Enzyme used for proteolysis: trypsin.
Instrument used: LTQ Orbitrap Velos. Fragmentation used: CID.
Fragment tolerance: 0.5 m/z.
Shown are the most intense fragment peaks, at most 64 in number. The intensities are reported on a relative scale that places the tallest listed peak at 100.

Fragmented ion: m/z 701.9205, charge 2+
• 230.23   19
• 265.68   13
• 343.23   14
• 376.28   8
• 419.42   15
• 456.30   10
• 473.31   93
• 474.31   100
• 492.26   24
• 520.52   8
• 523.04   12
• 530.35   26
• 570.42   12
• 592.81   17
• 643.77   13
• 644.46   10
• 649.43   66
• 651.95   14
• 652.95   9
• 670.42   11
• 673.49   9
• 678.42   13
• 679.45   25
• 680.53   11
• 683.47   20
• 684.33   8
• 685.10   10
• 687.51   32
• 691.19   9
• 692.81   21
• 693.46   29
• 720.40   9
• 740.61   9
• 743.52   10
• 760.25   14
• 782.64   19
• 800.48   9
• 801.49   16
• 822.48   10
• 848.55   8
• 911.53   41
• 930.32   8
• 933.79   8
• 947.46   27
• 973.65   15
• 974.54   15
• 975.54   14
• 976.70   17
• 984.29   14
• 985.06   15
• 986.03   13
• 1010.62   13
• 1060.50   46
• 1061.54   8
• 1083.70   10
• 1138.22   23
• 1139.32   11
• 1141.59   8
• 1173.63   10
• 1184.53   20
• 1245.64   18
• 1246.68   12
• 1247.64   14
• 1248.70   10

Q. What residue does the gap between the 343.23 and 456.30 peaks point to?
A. A residue mass of 113.08, that of leucine or isoleucine (L/I), matches the observed gap of 113.07.

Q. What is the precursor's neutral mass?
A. With 1.00728 as the proton mass, (m/z − 1.00728) × 2 = 1401.826 Da.

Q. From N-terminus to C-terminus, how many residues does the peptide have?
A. 10 residues in total.

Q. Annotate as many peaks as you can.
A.
492.26  y4+
720.40  y6+ +VE
947.46  y8+ +NI
474.31  y8++
1060.50  y9+ +I
343.23  b1+ +(tmt)-I
456.30  b2+ +I
570.42  b3+ +N
683.47  b4+ +I
782.64  b5+ +V
911.53  b6+ +E
1010.62  b7+ +V
1141.59  b8+ +M
692.81  precursor-H2O++
684.33  b4+ M+1
1061.54  y9+ M+1

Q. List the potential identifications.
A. (tmt)-IINIVEVMSR [almost certain, 99%]

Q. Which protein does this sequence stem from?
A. Autophagy-related protein 101 (Atg101, Q9D8Z6), residues 152 to 161.

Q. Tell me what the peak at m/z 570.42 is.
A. It is b3+ at m/z 570.42: the first 3 residues (IIN), charge 1+.

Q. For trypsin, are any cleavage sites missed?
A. None were missed.